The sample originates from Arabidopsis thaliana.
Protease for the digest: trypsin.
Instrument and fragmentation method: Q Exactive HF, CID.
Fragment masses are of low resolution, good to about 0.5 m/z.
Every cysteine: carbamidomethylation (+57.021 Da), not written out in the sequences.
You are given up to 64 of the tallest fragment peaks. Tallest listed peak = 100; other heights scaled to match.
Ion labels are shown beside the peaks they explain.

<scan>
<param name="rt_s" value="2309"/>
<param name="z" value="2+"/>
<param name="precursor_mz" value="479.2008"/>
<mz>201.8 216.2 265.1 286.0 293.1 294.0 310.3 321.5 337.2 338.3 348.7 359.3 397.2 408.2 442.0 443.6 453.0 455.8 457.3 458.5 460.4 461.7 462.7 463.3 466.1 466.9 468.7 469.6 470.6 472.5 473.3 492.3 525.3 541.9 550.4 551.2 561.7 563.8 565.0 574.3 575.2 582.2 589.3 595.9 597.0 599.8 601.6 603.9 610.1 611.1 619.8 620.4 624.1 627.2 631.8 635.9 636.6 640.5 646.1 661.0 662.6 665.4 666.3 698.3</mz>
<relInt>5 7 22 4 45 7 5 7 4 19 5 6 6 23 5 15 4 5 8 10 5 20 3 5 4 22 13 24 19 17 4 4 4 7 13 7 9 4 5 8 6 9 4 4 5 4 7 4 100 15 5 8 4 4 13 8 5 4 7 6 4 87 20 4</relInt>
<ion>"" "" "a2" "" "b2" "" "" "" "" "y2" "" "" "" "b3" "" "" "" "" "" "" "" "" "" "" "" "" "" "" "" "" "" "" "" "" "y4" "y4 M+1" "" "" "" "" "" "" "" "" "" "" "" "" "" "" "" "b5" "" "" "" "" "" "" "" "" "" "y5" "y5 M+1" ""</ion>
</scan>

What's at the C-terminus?
That is arginine (R).

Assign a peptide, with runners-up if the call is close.
YEDPDYR [0.95]

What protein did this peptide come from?
RING-type E3 ubiquitin transferase (AT9943_LOCUS12894, A0A7G2ERR4), residues 79 to 85 (not unique: other genes encoding it, 1).

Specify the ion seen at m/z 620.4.
The peak at m/z 620.4 comes from b5, that is, the first 5 residues (YEDPD), charge 1+.